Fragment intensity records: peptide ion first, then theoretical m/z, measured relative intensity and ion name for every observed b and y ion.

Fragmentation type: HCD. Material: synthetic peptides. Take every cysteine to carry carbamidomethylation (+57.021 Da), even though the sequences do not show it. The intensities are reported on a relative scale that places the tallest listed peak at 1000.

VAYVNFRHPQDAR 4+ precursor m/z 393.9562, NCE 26
850.457 / 19 = b7, 723.353 / 39 = y6, 701.852 / 154 = y11 2+, 620.321 / 980 = y10 2+, 586.294 / 212 = y5, 570.786 / 1000 = y9 2+, 547.287 / 7 = b5, 513.765 / 140 = y8 2+, 491.916 / 835 = y12 3+, 489.242 / 145 = y4
468.237 / 641 = y11 3+, 440.231 / 56 = y7 2+, 413.883 / 184 = y10 3+, 380.860 / 20 = y9 3+, 362.180 / 22 = y6 2+, 361.183 / 108 = y3, 334.176 / 38 = b3, 293.651 / 639 = y5 2+, 246.156 / 686 = y2, 175.119 / 63 = y1
171.113 / 145 = b2

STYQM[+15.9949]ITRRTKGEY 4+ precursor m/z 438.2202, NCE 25
781.393 / 4 = y12 2+, 699.862 / 38 = y11 2+, 691.864 / 10 = b11 2+, 635.832 / 20 = y10 2+, 562.315 / 4 = y9 2+, 554.947 / 218 = y13 3+, 523.600 / 17 = b13 3+, 521.265 / 1000 = y12 3+, 505.773 / 2 = y8 2+, 466.910 / 100 = y11 3+
461.578 / 13 = b11 3+, 455.249 / 4 = y7 2+, 424.224 / 12 = y10 3+, 189.087 / 95 = b2, 182.081 / 51 = y1

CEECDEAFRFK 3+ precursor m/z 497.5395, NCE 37
1072.488 / 115 = y8, 912.457 / 393 = y7, 823.223 / 14 = b6, 797.430 / 408 = y6, 694.181 / 98 = b5, 668.388 / 1000 = y5, 601.269 / 60 = y9 2+, 597.351 / 993 = y4, 579.154 / 53 = b4, 536.748 / 175 = y8 2+
456.732 / 92 = y7 2+, 450.282 / 373 = y3, 419.123 / 335 = b3, 399.219 / 67 = y6 2+, 334.698 / 118 = y5 2+, 299.179 / 81 = y4 2+, 294.181 / 200 = y2, 290.081 / 493 = b2, 147.113 / 197 = y1

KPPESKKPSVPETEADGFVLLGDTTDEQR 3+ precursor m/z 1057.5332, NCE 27
1636.781 / 38 = y15, 1565.744 / 72 = y14, 1473.222 / 33 = y27 2+, 1450.717 / 130 = y13, 1393.696 / 34 = y12, 1246.627 / 241 = y11, 1211.629 / 37 = b23 2+, 1154.115 / 42 = b22 2+, 1147.559 / 546 = y10, 1125.604 / 276 = b21 2+
1078.625 / 206 = b10, 1069.062 / 375 = b20 2+, 1046.987 / 118 = y19 2+, 1034.475 / 598 = y9, 1012.520 / 468 = b19 2+, 962.986 / 413 = b18 2+, 921.391 / 1000 = y8, 889.452 / 71 = b17 2+, 864.369 / 147 = y7, 860.941 / 227 = b16 2+
803.428 / 116 = b15 2+, 795.472 / 104 = b7, 767.909 / 98 = b14 2+, 749.342 / 214 = y6, 703.388 / 31 = b13 2+, 667.377 / 39 = b6, 652.864 / 53 = b12 2+, 648.295 / 44 = y5, 588.343 / 22 = b11 2+, 547.247 / 35 = y4
539.816 / 25 = b10 2+, 452.250 / 31 = b4, 432.220 / 92 = y3, 303.178 / 76 = y2, 226.155 / 100 = b2, 175.119 / 47 = y1

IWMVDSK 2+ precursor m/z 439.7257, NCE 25
765.360 / 574 = y6, 645.307 / 9 = b5, 579.281 / 1000 = y5, 530.280 / 6 = b4, 448.240 / 120 = y4, 431.211 / 35 = b3, 383.184 / 44 = y6 2+, 349.172 / 98 = y3, 300.171 / 313 = b2, 234.145 / 239 = y2
147.113 / 23 = y1

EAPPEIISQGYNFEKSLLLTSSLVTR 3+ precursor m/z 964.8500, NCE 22
1346.731 / 46 = y24 2+, 1298.205 / 112 = y23 2+, 1249.679 / 17 = y22 2+, 1189.715 / 14 = y11, 1185.157 / 49 = y21 2+, 1159.599 / 12 = b21 2+, 1128.615 / 132 = y20 2+, 1116.083 / 8 = b20 2+, 1102.683 / 10 = y10, 1072.073 / 149 = y19 2+
1065.560 / 31 = b19 2+, 1028.557 / 22 = y18 2+, 1022.515 / 5 = b10, 1009.017 / 42 = b18 2+, 989.599 / 113 = y9, 965.494 / 1000 = b9, 964.528 / 146 = y17 2+, 952.475 / 26 = b17 2+, 895.933 / 10 = b16 2+, 876.515 / 137 = y8
854.486 / 22 = y15 2+, 837.435 / 10 = b8, 797.464 / 7 = y14 2+, 763.431 / 140 = y7, 750.403 / 48 = b7, 723.930 / 10 = y13 2+, 662.383 / 77 = y6, 659.409 / 15 = y12 2+, 637.319 / 45 = b6, 575.351 / 45 = y5
524.235 / 13 = b5, 495.303 / 6 = y9 2+, 488.319 / 20 = y4, 438.761 / 3 = y8 2+, 395.193 / 4 = b4, 375.235 / 20 = y3, 298.140 / 28 = b3, 276.167 / 30 = y2, 201.087 / 52 = b2, 175.119 / 13 = y1

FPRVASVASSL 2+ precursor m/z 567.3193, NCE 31
1002.537 / 241 = b10, 915.505 / 712 = b9, 828.473 / 1000 = b8, 757.436 / 782 = b7, 658.367 / 337 = b6, 414.740 / 58 = b8 2+, 379.221 / 91 = b7 2+, 306.166 / 142 = y3, 219.134 / 797 = y2, 132.102 / 384 = y1

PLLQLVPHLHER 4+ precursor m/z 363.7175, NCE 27
788.416 / 33 = y6, 691.363 / 157 = y5, 565.371 / 247 = b5, 554.305 / 502 = y4, 452.287 / 429 = b4, 444.246 / 49 = y7 2+, 441.220 / 217 = y3, 394.712 / 1000 = y6 2+, 346.185 / 553 = y5 2+, 324.228 / 139 = b3
304.162 / 36 = y2, 263.477 / 57 = y6 3+, 211.144 / 161 = b2, 175.119 / 93 = y1